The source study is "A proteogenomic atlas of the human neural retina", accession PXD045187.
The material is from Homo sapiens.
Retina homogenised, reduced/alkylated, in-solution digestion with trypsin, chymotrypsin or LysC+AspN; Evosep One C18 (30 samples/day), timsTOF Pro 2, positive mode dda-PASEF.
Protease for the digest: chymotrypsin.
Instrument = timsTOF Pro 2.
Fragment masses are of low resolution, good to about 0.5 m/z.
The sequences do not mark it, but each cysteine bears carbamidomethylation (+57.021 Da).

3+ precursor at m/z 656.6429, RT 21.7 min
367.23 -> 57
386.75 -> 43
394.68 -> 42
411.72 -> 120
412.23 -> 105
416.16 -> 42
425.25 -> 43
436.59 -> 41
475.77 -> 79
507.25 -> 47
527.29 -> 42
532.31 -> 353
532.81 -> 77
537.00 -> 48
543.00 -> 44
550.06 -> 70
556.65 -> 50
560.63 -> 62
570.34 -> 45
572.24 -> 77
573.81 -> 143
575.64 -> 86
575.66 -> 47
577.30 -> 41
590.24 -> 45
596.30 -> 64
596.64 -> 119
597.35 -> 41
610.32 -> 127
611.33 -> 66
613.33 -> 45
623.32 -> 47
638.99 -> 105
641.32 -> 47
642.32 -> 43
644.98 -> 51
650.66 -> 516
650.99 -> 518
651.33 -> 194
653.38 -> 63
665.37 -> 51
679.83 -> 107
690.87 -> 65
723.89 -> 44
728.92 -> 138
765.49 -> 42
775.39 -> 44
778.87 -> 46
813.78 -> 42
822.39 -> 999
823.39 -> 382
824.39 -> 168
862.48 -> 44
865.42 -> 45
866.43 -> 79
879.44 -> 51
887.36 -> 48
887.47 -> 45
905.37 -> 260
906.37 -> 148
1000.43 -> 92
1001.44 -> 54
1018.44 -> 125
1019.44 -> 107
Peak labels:
- 367.23: y3 +KGY
- 610.32: y5 +WG
- 822.39: y7 +PD
- 411.72: y7²⁺
- 475.77: y8²⁺ +K
- 532.31: y9²⁺ +L
- 862.48: y15²⁺
- 575.64: y15³⁺
- 590.24: b5
- 905.37: b8 +TVD
- 1018.44: b9 +L
- 573.81: b10²⁺ +K
- 679.83: b12²⁺ +PD
- 865.42: b15²⁺ +WGK
- 596.64: b16³⁺ +G
- 572.24: b5-H2O
- 1000.43: b9-H2O
- 650.99: precursor-H2O³⁺
- 611.33: y5 iso1
- 823.39: y7 iso1
- 906.37: b8 iso1
- 1001.44: b9-H2O iso1
Matches: {"EDGCKTVDLKPDWGKGY": "99%"}
Formula: C86H130N22O29S
Theoretical neutral mass: 1966.9095 Da
Precursor mass error: -1.3 ppm
Intensity explained: 57%
Bond coverage: 9 of 16
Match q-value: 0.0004
Source protein: Stress-induced-phosphoprotein 1 (STIP1, P31948)
Protein positions: 59-75
Observed mass: 1966.907 Da